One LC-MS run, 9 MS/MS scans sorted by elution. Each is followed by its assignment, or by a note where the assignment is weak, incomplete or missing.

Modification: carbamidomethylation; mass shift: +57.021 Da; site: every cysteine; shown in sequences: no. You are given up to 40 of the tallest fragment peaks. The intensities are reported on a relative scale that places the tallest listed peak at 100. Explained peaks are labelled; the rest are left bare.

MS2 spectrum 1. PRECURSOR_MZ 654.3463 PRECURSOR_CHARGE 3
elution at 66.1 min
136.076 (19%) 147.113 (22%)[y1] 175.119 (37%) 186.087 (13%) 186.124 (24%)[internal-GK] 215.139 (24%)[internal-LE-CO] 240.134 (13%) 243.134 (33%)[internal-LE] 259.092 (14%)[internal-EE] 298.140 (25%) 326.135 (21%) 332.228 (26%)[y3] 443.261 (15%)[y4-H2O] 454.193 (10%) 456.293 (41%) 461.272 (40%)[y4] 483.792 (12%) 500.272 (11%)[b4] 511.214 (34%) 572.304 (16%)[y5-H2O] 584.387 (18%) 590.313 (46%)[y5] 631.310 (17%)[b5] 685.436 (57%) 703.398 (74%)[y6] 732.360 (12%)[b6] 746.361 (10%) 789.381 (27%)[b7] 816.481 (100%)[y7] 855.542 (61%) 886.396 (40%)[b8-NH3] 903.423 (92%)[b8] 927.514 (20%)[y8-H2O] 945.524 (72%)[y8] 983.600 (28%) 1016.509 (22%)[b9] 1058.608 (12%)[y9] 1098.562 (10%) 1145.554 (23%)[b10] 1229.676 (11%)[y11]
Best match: KLEEMTGNIELLEEGKK
Probability: 0.99

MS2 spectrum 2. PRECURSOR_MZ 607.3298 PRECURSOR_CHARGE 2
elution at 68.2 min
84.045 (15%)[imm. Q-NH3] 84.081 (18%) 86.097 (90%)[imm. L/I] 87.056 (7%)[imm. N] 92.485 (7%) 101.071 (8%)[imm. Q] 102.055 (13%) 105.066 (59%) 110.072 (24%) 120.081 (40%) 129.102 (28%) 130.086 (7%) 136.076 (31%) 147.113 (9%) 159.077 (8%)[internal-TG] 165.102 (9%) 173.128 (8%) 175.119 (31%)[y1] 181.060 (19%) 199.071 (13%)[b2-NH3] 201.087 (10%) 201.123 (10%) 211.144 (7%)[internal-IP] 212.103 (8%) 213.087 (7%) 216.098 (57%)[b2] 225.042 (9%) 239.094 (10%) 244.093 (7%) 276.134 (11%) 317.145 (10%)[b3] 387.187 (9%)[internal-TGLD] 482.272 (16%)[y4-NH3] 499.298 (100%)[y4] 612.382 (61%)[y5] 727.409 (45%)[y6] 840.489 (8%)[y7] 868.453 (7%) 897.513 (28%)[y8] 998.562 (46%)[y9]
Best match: SQTGLDIPLNR
Probability: 0.99

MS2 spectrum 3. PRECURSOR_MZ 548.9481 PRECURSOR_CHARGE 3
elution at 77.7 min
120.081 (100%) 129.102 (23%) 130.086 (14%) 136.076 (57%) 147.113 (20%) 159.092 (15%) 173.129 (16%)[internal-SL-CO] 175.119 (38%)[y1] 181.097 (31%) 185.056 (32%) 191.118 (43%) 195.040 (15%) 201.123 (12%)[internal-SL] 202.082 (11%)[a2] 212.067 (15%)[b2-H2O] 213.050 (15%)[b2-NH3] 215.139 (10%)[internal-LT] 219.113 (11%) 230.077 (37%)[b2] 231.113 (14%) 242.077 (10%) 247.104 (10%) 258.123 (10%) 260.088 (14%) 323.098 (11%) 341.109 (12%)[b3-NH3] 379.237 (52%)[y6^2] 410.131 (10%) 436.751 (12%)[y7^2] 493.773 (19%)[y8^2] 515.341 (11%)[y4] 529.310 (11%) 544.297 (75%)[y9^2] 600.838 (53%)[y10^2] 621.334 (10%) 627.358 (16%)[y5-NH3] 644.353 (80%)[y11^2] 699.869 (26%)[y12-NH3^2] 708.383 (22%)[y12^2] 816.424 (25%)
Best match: DNQSLTNDIEALRR
Probability: 0.99

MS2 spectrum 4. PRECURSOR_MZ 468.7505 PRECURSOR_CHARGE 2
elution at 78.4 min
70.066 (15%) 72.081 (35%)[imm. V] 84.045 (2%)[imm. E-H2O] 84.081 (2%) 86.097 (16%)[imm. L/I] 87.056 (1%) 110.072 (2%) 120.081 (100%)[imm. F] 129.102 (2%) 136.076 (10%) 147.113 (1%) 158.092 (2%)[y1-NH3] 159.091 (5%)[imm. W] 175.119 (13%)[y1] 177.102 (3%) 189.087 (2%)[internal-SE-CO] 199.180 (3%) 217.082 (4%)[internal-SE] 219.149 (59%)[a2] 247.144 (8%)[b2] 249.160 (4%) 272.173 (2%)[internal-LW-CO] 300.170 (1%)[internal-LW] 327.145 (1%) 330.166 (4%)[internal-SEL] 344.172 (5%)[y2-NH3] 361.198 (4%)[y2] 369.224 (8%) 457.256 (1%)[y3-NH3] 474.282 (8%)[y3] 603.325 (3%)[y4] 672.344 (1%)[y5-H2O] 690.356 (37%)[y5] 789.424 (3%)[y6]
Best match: FVSELWR
Probability: 0.99

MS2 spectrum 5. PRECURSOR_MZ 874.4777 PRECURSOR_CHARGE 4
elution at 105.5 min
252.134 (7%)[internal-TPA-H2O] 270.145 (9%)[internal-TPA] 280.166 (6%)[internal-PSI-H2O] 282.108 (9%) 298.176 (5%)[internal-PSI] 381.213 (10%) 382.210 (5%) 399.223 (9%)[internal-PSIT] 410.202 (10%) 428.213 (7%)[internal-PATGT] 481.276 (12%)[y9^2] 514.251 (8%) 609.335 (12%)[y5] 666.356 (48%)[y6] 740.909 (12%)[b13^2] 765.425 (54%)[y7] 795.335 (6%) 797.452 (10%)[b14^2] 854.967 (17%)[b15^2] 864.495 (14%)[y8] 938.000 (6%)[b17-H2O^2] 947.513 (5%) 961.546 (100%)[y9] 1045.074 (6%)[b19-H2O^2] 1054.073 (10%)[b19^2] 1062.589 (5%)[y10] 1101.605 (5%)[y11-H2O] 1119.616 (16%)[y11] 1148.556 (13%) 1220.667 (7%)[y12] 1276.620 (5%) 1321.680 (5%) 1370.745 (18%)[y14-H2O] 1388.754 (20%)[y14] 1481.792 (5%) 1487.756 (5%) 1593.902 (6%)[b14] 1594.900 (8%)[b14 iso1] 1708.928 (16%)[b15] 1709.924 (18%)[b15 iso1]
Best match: VKKPIHLSYDIDAIDPSITPATGTPVVGGLTYR
Probability: 0.90

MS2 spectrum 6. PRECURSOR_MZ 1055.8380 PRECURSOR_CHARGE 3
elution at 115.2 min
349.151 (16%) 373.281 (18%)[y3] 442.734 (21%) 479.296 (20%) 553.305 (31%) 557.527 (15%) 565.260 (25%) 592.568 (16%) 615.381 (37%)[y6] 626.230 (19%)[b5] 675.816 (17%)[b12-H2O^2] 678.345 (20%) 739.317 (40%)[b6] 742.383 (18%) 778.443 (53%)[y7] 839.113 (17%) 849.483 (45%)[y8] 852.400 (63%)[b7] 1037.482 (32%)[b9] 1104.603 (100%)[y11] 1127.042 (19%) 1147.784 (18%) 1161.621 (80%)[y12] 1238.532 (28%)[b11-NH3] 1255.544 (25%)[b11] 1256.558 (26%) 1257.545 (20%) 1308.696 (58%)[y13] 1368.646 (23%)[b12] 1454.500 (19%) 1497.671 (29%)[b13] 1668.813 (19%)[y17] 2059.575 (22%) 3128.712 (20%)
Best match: MNNHELLGQSMIESGSEFGPGTAYGNALIK
Probability: 0.90

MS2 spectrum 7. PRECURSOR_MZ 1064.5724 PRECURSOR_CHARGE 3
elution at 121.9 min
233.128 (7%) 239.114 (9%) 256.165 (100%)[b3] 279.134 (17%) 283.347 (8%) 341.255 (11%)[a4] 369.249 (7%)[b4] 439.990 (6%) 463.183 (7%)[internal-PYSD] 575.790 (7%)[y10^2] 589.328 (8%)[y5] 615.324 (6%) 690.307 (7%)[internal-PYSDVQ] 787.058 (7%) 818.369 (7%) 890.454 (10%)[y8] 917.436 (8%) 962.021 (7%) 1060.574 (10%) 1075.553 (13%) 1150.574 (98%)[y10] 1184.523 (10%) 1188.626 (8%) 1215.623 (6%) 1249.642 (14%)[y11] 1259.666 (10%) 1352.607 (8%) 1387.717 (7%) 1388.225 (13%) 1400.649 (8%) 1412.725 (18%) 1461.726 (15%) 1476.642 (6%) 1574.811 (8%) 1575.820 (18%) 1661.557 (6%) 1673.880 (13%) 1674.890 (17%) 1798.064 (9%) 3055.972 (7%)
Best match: ALALPSLTSQPHQVLASDLVPYSDVQQVSK
Probability: 0.60
Not ruled out: something else (confidence 0.40)

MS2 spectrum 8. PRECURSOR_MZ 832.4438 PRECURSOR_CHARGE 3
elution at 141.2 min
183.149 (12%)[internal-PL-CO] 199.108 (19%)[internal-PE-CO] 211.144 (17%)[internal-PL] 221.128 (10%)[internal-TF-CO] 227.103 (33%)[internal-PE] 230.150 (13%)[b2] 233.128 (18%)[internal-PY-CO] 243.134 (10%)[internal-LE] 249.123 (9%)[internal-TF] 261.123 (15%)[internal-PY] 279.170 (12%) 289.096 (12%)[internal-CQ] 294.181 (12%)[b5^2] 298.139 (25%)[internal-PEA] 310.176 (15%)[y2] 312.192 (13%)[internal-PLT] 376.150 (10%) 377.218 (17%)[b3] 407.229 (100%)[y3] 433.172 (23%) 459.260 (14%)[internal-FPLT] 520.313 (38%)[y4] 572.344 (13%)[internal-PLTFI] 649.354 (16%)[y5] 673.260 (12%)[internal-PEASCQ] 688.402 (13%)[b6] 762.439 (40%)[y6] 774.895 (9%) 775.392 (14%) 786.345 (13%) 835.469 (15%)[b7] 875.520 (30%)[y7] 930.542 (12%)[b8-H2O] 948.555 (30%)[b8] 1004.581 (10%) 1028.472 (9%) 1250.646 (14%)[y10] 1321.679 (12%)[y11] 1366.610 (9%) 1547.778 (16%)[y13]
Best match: TKFPLTFIPEASCQILELPYK
Probability: 0.99

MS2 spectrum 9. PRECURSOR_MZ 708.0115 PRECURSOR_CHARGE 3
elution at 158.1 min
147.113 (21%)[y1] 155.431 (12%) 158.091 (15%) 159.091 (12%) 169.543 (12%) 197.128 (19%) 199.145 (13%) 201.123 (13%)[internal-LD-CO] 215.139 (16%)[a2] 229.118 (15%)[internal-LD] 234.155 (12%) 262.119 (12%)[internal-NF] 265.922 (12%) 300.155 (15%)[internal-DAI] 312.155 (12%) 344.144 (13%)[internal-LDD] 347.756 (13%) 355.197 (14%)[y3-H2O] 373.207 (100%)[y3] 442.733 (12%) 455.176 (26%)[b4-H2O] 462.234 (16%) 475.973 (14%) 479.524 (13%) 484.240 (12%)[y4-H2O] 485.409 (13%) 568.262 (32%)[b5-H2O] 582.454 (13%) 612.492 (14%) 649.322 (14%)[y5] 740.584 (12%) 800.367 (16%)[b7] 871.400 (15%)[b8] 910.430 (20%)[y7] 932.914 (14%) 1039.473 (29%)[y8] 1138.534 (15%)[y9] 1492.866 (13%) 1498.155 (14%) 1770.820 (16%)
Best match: ELDDLVDAIVENFFEPEK
Probability: 0.90

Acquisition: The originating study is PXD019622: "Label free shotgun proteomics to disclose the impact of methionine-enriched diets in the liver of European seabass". Taxon: Dicentrarchus labrax. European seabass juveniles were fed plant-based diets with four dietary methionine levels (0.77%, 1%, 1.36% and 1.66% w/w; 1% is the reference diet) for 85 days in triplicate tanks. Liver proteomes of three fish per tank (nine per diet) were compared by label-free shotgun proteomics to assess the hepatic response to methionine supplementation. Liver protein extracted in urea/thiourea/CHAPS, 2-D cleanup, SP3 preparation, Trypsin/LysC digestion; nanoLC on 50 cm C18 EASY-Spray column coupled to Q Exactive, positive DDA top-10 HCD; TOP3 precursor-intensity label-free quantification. Conditions of this sample: material: liver; time: 85 days of feeding. Peptides were generated by digestion with trypsin. Spectra from Q Exactive.